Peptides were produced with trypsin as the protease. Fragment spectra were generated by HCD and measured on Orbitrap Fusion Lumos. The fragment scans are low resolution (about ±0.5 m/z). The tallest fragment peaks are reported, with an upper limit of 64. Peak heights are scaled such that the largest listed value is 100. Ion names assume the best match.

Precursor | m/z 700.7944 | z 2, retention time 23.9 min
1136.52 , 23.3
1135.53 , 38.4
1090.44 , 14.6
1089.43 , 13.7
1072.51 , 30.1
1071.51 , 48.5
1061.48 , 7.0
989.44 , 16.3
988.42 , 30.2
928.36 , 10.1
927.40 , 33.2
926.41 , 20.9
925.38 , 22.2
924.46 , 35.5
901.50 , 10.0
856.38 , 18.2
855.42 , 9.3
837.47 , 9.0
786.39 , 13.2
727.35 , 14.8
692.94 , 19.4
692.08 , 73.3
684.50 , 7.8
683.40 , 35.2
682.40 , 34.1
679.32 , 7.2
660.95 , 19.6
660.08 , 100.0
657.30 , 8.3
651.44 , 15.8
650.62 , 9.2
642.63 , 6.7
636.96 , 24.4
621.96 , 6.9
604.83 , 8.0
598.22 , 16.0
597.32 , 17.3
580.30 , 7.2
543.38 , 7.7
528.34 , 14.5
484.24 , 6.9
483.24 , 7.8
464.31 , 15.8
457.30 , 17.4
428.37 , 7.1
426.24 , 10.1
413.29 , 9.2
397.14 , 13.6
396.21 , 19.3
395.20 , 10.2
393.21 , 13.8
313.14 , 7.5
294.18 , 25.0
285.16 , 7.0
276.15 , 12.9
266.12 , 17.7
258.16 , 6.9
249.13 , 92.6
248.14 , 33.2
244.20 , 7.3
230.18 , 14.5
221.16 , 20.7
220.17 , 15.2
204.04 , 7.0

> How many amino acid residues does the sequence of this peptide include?
The peptide is 11 residues long.

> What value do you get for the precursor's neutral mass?
The calculation (m/z − 1.00728) × 2 returns 1399.574 Da.

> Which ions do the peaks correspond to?
294.18 -> y2, 457.30 -> y3, 528.34 -> y4, 657.30 -> y5, 786.39 -> y6, 901.50 -> y7, 988.42 -> y8, 1135.53 -> y9, 636.96 -> y10^2, 266.12 -> b2, 413.29 -> b3, 276.15 -> y2-18, 248.14 -> b2-18, 249.13 -> b2-17, 395.20 -> b3-18, 396.21 -> b3-17, 483.24 -> b4-17, 597.32 -> b5-18, 727.35 -> b6-17, 855.42 -> b7-18, 856.38 -> b7-17, 927.40 -> b8-17, 1089.43 -> b9-18, 1090.44 -> b9-17, 692.08 -> parent-18^2, 928.36 -> b8-17+i, 989.44 -> y8+i, 1136.52 -> y9+i

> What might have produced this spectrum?
QHFSDEEAYM(+15.99)K [0.99]

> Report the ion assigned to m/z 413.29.
Ion b3 is the peak at m/z 413.29: the first 3 residues (QHF), charge 1+.

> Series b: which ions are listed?
b2 and b3.

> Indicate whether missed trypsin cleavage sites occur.
Missed sites: 0.